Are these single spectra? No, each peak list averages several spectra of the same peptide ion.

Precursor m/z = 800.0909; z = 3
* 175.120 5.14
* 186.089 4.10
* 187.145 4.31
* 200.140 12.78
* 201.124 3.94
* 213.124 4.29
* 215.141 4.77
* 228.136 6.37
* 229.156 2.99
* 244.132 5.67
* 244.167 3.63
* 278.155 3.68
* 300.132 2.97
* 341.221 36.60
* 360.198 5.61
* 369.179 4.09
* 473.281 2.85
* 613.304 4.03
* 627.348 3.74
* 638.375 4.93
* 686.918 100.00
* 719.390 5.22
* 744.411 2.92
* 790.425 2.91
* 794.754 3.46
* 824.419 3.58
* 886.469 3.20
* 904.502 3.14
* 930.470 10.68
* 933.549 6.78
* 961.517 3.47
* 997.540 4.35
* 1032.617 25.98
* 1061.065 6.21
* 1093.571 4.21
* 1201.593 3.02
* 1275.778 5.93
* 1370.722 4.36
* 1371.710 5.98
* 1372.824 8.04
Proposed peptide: IEIRDVRPPAELISSMNAQMK 0.60
Peak assignments: 1061.065 -> b19++; 719.390 -> y19+++; 215.141 -> a2; 627.348 -> b5; 278.155 -> y2; 961.517 -> b17++; 886.469 -> y16++; 904.502 -> b16++

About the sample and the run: Origin (species): Escherichia coli. Fragmentation technique: HCD.